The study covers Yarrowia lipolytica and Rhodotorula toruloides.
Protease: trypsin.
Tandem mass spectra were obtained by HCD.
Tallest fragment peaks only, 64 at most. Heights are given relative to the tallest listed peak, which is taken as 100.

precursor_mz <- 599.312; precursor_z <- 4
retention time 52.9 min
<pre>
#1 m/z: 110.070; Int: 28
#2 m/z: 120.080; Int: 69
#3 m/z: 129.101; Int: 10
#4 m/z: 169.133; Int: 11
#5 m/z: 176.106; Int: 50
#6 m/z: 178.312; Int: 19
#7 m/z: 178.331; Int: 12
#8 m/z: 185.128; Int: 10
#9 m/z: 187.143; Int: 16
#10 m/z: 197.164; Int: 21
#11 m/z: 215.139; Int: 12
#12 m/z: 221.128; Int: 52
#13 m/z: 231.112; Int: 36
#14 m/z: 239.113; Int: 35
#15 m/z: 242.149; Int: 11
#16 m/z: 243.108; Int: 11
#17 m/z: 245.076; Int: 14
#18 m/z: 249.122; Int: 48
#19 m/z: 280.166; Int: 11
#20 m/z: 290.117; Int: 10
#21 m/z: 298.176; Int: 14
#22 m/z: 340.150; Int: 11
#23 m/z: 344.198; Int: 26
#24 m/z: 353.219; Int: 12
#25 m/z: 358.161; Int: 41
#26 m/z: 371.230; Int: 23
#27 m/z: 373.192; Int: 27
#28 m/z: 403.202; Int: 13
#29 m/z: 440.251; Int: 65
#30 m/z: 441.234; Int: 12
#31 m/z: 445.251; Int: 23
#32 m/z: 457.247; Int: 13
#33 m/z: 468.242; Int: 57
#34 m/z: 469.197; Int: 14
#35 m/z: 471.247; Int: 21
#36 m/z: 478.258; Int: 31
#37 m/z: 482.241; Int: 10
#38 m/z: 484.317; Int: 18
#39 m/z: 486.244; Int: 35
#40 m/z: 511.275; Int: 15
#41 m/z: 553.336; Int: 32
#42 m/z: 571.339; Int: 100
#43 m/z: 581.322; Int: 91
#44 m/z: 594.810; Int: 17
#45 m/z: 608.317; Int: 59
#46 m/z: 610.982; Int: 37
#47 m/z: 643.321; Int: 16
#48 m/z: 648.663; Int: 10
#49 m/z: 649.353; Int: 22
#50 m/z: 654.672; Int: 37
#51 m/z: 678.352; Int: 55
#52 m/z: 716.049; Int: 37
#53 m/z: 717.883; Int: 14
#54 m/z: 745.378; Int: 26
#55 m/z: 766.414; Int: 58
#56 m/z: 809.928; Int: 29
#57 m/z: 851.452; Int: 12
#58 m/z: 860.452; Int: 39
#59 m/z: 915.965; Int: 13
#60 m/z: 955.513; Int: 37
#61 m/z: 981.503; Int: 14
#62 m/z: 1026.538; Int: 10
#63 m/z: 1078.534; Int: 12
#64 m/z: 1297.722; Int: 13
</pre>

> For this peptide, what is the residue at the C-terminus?
Arginine (R).

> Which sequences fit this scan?
FTLANQTSPHTGLAPLHYAAQR
Match confidence: 99%

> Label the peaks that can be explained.
110.070	imm H
120.080	imm F
185.128	int LA
187.143	int TL-CO
215.139	int TL
221.128	a2
231.112	b2-H2O
239.113	int HT
242.149	int GLA
243.108	int NQ
249.122	b2
344.198	b3-H2O
373.192	y6²⁺
445.251	y4
478.258	y8²⁺
511.275	y14³⁺
594.810	prec-H2O⁴⁺
608.317	y5
649.353	y12²⁺
654.672	y18³⁺
678.352	y19³⁺
716.049	y20³⁺
717.883	y13²⁺
745.378	y6
766.414	y14²⁺
809.928	y15²⁺
851.452	y16-H2O²⁺
860.452	y16²⁺
915.965	y17-NH3²⁺
955.513	y8
981.503	y18²⁺
1026.538	y9
1297.722	y12

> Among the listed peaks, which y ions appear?
y4, y5, y6, y8, y9, y12, y13, y14, y15, y16, y18, y19 and y20.